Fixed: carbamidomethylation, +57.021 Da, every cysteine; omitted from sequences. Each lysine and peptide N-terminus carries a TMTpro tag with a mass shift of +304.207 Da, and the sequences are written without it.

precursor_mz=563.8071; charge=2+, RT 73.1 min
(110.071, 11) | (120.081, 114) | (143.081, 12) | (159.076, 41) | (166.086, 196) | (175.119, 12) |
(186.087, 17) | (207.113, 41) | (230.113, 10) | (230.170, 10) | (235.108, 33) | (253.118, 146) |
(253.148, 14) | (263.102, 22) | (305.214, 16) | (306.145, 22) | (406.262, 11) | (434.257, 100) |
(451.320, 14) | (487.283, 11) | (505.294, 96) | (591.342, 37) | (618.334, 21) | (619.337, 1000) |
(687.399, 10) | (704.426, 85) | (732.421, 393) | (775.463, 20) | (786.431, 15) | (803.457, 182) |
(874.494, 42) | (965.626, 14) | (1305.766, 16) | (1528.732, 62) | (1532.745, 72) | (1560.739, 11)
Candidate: EANLAASF, 99%
Modified residues: only the fixed ones
Formula: C44[13C]7H80N10[15N]2O16
Intensity explained: 89%
Backbone bonds with an ion: 7 of 7
From protein: Dihydrolipoyl dehydrogenase, mitochondrial (Dld, Q6P6R2)
Taxon: Rattus norvegicus
Measured neutral mass: 1125.600 Da
Order not shown by the fragments: none
Explained peaks:
| m/z | ion |
|---|---|
| 120.081 | immonium F |
| 143.081 | AA internal |
| 159.076 | AS internal |
| 166.086 | y1 |
| 186.087 | AN internal |
| 230.113 | AAS internal |
| 235.108 | y2-H2O |
| 253.118 | y2 |
| 305.214 | cleaved tag |
| 306.145 | y3-H2O |
| 406.262 | a1 |
| 434.257 | b1 |
| 487.283 | b2-H2O |
| 505.294 | b2 |
| 591.342 | a3 |
| 619.337 | b3 |
| 704.426 | a4 |
| 732.421 | b4 |
| 775.463 | a5 |
| 786.431 | b5-NH3 |
| 803.457 | b5 |
| 874.494 | b6 |

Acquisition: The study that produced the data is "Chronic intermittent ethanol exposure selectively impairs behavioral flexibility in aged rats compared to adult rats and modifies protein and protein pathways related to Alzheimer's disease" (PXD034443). Organism(s): Rattus norvegicus. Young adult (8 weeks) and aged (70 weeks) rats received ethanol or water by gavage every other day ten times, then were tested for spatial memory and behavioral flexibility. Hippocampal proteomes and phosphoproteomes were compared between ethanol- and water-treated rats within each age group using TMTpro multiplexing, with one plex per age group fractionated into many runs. Sample details: material: hippocampus; time: aged (70 weeks old at start); tmt mix: ethanol gavage and water gavage rats; fraction: 18. Digested with trypsin. Acquisition was done on Q Exactive HF.